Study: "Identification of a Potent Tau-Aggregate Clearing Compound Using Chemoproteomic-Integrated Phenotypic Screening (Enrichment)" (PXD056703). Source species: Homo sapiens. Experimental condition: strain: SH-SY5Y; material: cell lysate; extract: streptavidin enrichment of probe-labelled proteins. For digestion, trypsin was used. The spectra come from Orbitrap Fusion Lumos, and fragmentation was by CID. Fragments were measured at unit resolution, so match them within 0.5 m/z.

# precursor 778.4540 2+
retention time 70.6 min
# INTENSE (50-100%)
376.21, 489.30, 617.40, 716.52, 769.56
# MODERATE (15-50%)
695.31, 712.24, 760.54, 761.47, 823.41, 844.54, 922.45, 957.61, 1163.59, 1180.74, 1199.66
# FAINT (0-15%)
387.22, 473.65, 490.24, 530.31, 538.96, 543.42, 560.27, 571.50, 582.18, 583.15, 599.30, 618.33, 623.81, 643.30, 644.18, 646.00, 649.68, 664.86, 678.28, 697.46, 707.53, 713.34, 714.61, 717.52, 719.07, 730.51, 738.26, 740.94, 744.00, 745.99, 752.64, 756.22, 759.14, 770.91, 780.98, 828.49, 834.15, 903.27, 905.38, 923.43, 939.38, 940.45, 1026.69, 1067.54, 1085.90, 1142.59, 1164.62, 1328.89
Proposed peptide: QVENQLQVQLK[TMT6plex]
Match confidence: confident, 99%
Other contenders: n/a
Mods: a TMT 6/10/11-plex tag on K11
Elemental formula: C65[13C]4H119N18[15N]O21
Explained intensity: 67%
Protein match: RING finger protein 214 (RNF214, Q8ND24)
Residues: 249-259
Species: Homo sapiens
Peak identities: 376.21: y1, 489.30: y2, 490.24: y2 isotope, 543.42: y7^2+, 582.18: b5-NH3, 599.30: b5, 617.40: y3, 618.33: y3 isotope, 664.86: y9^2+, 695.31: b6-NH3, 712.24: b6, 713.34: b6 isotope, 714.61: y10^2+, 716.52: y4, 717.52: y4 isotope, 769.56: p-H2O^2+, 823.41: b7-NH3, 844.54: y5, 922.45: b8-NH3, 923.43: b8-NH3 isotope, 939.38: b8, 940.45: b8 isotope, 957.61: y6, 1067.54: b9, 1163.59: b10-NH3, 1164.62: b10-NH3 isotope, 1180.74: b10, 1199.66: y8, 1328.89: y9